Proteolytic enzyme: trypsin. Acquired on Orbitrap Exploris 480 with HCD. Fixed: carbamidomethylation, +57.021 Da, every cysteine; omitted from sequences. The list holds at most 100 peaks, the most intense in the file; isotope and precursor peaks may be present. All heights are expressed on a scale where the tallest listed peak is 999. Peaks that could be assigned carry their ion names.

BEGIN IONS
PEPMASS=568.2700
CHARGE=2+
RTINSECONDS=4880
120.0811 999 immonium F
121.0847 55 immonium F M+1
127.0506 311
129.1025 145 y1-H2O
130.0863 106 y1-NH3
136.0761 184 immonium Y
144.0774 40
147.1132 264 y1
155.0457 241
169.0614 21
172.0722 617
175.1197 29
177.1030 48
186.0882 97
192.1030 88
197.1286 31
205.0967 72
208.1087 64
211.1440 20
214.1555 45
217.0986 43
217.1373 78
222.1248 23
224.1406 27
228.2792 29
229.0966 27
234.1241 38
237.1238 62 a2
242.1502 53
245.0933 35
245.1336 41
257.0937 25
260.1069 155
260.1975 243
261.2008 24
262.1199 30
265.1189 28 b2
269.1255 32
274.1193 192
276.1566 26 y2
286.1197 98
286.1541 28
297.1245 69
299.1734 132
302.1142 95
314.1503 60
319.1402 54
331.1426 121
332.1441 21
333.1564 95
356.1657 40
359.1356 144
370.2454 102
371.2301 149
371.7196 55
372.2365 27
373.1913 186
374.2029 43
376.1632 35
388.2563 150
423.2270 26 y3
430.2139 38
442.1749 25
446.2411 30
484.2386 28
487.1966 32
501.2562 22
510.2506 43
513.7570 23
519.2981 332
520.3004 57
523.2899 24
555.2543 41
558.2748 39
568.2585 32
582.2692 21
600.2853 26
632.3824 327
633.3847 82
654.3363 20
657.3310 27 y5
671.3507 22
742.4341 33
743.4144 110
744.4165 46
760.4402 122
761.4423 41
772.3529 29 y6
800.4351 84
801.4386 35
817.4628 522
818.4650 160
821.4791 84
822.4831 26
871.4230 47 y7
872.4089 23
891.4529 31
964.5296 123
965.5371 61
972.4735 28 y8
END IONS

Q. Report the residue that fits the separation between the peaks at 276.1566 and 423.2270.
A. A gap of 147.0704 fits phenylalanine (F), residue mass 147.0684.

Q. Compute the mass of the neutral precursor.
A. 1134.525 Da, found by subtracting 1.00728 from the m/z and multiplying the difference by 2.

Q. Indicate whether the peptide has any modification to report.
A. No.

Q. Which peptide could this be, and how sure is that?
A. YTVDFSFEK
Confidence in the match: confident, 99%
Could also be: n/a